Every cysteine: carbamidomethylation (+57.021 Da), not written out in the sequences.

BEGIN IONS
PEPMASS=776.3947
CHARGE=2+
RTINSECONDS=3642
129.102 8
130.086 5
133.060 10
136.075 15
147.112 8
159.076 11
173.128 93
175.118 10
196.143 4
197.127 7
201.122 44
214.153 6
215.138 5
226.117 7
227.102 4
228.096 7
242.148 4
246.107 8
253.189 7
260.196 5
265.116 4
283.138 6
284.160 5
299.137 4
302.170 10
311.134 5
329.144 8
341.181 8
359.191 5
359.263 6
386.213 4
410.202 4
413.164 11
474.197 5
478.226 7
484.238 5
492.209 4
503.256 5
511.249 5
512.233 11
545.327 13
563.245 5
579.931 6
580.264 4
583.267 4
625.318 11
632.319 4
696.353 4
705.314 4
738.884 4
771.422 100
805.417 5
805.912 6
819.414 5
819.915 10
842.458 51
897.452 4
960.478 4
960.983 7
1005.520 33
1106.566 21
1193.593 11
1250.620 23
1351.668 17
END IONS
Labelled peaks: 147.112: y1, 260.196: y2, 359.263: y3, 545.327: y5, 771.422: y7, 386.213: y7 2+, 842.458: y8, 1005.520: y9, 1106.566: y10, 1193.593: y11, 1250.620: y12, 1351.668: y13, 201.122: b2, 302.170: b3, 359.191: b4, 129.102: y1-H2O, 130.086: y1-NH3, 284.160: b3-H2O, 341.181: b4-H2O, 173.128: a2, 159.076: TG internal, 197.127: IT-H2O internal, 215.138: IT internal, 227.102: PE internal, 228.096: TGS-H2O internal, 246.107: TGS internal, 265.116: TY internal, 413.164: PEGE internal, 512.233: PEGEV internal, 625.318: PEGEVL internal, 136.075: Imm-Y
Rank 1: SITGSTYAPEGEVLK (99%)
Theoretical neutral mass: 1550.7828 Da; Precursor error: -5.1 ppm; Intensity explained: 76%; Backbone bonds with an ion: 11 of 14; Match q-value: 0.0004; Neutral mass: 1550.775 Da; Cleavage: one end was not made by the enzyme; Order not shown by the fragments: S1-I2, P9-E10, G11-E12

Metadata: The biological material was derived from Mus musculus. Experimental condition: strain: C57BL/6J; material: quadriceps muscle; extract: multiplexed kinase inhibitor bead enrichment. Proteolysis was carried out with trypsin. Instrument: Q Exactive HF; fragmentation: HCD.